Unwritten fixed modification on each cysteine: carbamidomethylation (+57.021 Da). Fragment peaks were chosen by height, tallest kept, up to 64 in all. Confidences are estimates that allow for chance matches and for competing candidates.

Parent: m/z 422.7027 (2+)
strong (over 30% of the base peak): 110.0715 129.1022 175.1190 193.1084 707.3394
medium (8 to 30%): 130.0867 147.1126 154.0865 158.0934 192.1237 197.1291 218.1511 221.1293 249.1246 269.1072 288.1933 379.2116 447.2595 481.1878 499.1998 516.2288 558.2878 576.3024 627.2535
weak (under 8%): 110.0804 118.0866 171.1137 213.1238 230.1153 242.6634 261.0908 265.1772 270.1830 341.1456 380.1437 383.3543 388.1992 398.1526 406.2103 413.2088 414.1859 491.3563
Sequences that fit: {"HMETQAK": "99%"}
Formula: C34H57N11O12S | Protein match: Laminin subunit alpha-3 (LAMA3, Q16787) | Taxon: Homo sapiens
Explained peaks:
110.0715 → imm H
129.1022 → y1-H2O+
130.0867 → y1-NH3+
147.1126 → y1+
218.1511 → y2+
230.1153 → int(TQ)
261.0908 → int(ME)
269.1072 → b2+
380.1437 → b3-H2O+
398.1526 → b3+
414.1859 → parent-NH3++
447.2595 → y4+
481.1878 → b4-H2O+
499.1998 → b4+
558.2878 → y5-H2O+
576.3024 → y5+
627.2535 → b5+
707.3394 → y6+

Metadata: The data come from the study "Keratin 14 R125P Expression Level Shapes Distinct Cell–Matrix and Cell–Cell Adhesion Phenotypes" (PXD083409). This one is from Homo sapiens. The digest was prepared with trypsin. Which instrument? Q Exactive HF.